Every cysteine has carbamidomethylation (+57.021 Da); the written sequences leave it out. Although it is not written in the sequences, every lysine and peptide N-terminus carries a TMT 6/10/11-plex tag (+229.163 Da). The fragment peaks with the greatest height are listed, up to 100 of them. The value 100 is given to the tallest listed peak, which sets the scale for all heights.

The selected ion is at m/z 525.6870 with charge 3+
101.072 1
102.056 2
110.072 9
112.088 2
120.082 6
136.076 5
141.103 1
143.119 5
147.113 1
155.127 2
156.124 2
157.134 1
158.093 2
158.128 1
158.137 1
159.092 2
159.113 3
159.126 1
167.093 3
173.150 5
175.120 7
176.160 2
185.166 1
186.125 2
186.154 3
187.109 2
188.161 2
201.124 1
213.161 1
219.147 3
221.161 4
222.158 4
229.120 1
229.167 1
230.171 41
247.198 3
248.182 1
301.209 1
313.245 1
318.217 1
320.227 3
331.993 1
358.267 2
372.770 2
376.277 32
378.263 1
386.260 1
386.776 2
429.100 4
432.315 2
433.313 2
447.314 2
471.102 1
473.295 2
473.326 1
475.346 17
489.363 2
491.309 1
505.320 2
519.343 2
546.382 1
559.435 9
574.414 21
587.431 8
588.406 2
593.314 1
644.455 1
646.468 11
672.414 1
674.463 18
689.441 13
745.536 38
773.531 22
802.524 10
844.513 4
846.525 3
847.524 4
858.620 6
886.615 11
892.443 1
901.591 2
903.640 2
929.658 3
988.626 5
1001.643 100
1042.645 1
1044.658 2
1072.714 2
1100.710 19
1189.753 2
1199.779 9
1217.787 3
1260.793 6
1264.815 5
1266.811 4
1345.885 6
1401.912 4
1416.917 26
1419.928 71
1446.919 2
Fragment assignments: 376.277 y(1) +K | 475.346 y(2) +V | 574.414 y(3) +V | 689.441 y(4) +D | 802.524 y(5) +L | 901.591 y(6) +V | 988.626 y(7) +S | 587.431 b(1) +K | 674.463 b(2) +S | 773.531 b(3) +V | 886.615 b(4) +L | 1001.643 b(5) +D | 1100.710 b(6) +V | 1199.779 b(7) +V | 358.267 y(1)-H2O | 672.414 y(4)-NH3 | 378.263 b(3)-H2O++ | 559.435 a(1) | 646.468 a(2) | 745.536 a(3) | 858.620 a(4) | 1072.714 a(6) | 159.113 internal SV-CO | 185.166 internal VL-CO | 187.109 internal SV | 201.124 internal LD-CO | 213.161 internal VL | 229.120 internal LD | 230.171 whole tag
Top candidate: KSVLDVVK
Estimated confidence: secure
PTMs: only the fixed ones; Intensity explained: 60%; Cleavages seen: 7 of 7; From protein: ABC-type transporter, periplasmic component: HAAT family (livK2, Q0K7B6); Protein's organism: Cupriavidus necator; Observed mass: 1574.039 Da

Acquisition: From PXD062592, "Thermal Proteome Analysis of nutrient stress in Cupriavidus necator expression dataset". Source organism: Cupriavidus necator H16. Conditions of this sample: strain: H16; material: cells. The sample was digested using trypsin. MS used: Q Exactive. The software merged each recognised isotope cluster into one peak at charge 1.